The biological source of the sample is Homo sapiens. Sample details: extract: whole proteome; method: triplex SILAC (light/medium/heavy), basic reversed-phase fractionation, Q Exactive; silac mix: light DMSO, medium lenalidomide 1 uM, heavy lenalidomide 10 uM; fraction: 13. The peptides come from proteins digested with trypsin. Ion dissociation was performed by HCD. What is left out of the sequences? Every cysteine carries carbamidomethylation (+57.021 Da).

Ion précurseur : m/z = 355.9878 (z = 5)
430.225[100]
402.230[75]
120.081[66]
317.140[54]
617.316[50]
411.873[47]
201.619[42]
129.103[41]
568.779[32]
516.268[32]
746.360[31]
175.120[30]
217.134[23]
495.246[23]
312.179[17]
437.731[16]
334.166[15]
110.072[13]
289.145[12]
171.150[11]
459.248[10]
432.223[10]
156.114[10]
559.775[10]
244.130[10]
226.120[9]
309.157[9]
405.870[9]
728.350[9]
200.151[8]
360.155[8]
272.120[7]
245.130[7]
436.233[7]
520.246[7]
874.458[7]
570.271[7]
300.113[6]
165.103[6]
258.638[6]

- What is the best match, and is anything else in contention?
  #1 RCILPFDKETGFHR	very strong

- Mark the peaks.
  - 175.120: y1
- 312.179: y2
- 459.248: y3
- 516.268: y4
- 258.638: y4 2+
- 617.316: y5
- 746.360: y6
- 874.458: y7
- 437.731: y7 2+
- 495.246: y8 2+
- 568.779: y9 2+
- 411.873: y10 3+
- 317.140: b2
- 430.225: b3
- 728.350: y6-H2O
- 559.775: y9-H2O 2+
- 300.113: b2-NH3
- 289.145: a2
- 402.230: a3
- 217.134: internal-PF-CO
- 244.130: internal-DK
- 245.130: internal-PF
- 360.155: internal-PFD
- 520.246: internal-FDKE
- 110.072: H immonium
- 120.081: F immonium

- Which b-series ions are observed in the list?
  b2 and b3.

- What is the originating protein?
  SRA stem-loop-interacting RNA-binding protein, mitochondrial (SLIRP, Q9GZT3), residues 47 to 60.

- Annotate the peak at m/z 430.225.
  m/z 430.225 is identified as b3, representing the first 3 residues (RCI), charge 1+.

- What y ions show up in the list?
  y1, y2, y3, y4, y5, y6, y7, y8, y9 and y10.